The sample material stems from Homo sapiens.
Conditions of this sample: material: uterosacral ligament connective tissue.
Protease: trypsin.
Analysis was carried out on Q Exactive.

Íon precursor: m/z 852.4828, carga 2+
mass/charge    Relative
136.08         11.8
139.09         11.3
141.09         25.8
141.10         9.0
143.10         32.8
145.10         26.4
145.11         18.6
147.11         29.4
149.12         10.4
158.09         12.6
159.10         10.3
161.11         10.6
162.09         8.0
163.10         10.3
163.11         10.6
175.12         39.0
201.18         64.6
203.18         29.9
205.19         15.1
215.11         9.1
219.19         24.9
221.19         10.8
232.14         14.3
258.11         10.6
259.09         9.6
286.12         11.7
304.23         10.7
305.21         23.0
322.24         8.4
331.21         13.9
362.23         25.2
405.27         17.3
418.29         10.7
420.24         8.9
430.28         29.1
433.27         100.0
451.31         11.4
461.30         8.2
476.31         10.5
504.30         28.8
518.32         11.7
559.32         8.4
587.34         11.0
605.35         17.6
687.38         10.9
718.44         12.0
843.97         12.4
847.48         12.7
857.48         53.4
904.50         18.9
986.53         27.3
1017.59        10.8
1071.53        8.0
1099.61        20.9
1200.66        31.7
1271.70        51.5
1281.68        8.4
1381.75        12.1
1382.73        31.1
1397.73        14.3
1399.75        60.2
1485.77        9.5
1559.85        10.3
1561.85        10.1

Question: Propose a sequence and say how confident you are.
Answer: [iTRAQ8plex]-QATLEGLQEVVGR
Confidence: secure, 99%
Could also be: none found

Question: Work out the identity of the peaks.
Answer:
857.48 → y8
1271.70 → y12
175.12 → y1
1200.66 → y11
430.28 → y4
504.30 → b2
986.53 → y9
1099.61 → y10
904.50 → b6
605.35 → b3
405.27 → a1
232.14 → y2
331.21 → y3
847.48 → b5
158.09 → y1-NH3
843.97 → parent-NH3²⁺
718.44 → b4
587.34 → b3-H2O
687.38 → y6
1017.59 → b7
258.11 → internal-QE
476.31 → a2
215.11 → y2-NH3
420.24 → y8-H2O²⁺
559.32 → y5

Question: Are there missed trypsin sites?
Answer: It has none.

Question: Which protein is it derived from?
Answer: EMILIN-1 (EMILIN1, Q9Y6C2), residues 529 to 541.